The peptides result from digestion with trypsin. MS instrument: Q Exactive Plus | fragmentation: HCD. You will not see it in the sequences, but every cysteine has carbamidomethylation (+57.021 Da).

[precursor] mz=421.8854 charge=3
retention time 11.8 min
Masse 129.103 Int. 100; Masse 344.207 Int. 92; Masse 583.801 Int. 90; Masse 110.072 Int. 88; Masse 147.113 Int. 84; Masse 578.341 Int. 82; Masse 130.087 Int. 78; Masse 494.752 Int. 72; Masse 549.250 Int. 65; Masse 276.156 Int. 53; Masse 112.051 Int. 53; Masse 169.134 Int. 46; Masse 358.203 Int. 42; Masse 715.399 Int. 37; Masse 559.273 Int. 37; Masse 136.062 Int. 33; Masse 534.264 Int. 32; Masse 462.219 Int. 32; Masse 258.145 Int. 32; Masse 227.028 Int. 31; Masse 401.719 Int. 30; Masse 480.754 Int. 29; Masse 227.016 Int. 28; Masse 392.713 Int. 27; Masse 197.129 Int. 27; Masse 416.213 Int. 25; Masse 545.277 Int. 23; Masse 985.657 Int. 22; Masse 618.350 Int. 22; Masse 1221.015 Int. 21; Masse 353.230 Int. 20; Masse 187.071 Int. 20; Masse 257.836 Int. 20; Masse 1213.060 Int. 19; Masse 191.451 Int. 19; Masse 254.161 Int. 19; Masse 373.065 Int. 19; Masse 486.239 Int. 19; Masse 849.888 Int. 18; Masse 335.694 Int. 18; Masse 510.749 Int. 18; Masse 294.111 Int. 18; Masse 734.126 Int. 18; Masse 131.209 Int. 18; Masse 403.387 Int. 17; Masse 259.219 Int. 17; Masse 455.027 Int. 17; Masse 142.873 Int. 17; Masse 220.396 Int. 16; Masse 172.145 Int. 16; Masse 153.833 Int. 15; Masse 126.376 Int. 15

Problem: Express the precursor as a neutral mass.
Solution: 1262.634 Da, found by subtracting 1.00728 from the m/z and multiplying the difference by 3.

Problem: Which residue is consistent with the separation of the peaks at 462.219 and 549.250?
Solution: They sit 87.031 apart, and that matches serine (S) (residue mass 87.032).

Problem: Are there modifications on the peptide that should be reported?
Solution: No, none.

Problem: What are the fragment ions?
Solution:
m/z 129.103: y(1)-H2O
m/z 583.801: y(10)²⁺
m/z 110.072: imm(H)
m/z 147.113: y(1)
m/z 578.341: b(5)
m/z 130.087: y(1)-NH3
m/z 494.752: b(9)²⁺
m/z 549.250: y(5)
m/z 276.156: y(2)
m/z 169.134: a(2)
m/z 358.203: b(6)²⁺
m/z 715.399: b(6)
m/z 559.273: b(10)²⁺
m/z 534.264: y(9)²⁺
m/z 462.219: y(4)
m/z 258.145: y(2)-H2O
m/z 401.719: b(7)²⁺
m/z 392.713: b(7)-H2O²⁺
m/z 197.129: b(2)
m/z 416.213: precursor-NH3³⁺
m/z 353.230: b(3)
m/z 187.071: GE internal
m/z 254.161: RP internal
m/z 486.239: b(9)-NH3²⁺

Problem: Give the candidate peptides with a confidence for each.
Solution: {"PVRPQHSGEEK": "99%"}

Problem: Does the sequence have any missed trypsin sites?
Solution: There are none.

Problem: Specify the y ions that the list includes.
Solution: y1, y2, y4, y5, y9 and y10.

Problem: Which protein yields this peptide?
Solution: Zinc transporter SLC39A7 (SLC39A7, Q29175), residues 303 to 313; number of other genes with the same peptide: 2.